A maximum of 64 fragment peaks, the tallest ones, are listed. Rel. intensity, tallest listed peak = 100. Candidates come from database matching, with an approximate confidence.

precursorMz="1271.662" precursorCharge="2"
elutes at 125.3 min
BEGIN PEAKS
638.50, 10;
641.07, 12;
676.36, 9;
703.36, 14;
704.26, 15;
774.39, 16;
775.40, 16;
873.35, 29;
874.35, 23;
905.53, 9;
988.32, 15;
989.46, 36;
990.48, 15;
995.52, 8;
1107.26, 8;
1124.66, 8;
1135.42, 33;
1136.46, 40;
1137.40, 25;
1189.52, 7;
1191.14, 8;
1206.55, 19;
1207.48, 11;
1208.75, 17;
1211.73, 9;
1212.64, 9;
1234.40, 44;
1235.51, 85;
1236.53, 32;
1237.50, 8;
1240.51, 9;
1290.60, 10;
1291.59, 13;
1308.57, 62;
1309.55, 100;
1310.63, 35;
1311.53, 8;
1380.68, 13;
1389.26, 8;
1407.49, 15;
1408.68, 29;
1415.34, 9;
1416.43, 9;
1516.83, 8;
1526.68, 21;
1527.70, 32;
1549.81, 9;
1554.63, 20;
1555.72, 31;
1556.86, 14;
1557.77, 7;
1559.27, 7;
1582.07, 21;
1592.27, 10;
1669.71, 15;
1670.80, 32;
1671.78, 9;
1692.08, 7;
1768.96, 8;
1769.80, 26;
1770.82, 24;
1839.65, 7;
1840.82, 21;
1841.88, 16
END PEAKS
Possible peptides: {"AYLFAHAVDFVPSEENNLVGTLK(+8.01)": 0.99}
Modified residues: a heavy SILAC label on K23 | Molecular formula: C111[13C]6H176N26[15N]2O35 | Matched intensity: 32% | Bond coverage: 11 of 22 | Precursor neutral mass: 2541.309 Da | Stretches of unproven order: A1-A5, E15-N17, L18-K23
Marked peaks: y(6) = 638.50; y(9) = 995.52; y(10) = 1124.66; y(11) = 1211.73; y(12) = 1308.57; y(13) = 1407.49; y(13) 2+ = 704.26; y(14) = 1554.63; y(15) = 1669.71; y(16) = 1768.96; y(17) = 1839.65; y(18) 2+ = 989.46; b(6) = 703.36; b(7) = 774.39; b(8) = 873.35; b(9) = 988.32; b(10) = 1135.42; b(11) = 1234.40; y(12)-H2O = 1290.60; y(12)-NH3 = 1291.59; a(11) = 1206.55

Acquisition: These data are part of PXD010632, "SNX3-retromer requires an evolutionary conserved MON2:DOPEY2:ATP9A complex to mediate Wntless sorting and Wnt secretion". Derived from Homo sapiens. The sample: strain: RPE-1; material: cell lysate; extract: GFP nanotrap immunoprecipitation; silac channels: GFP (light), GFP-SNX3 (medium), GFP-SNX12 (heavy). Peptides were produced with trypsin as the protease. Acquired on LTQ Orbitrap Velos with CID. Low-resolution MS/MS; allow 0.5 m/z on fragment masses.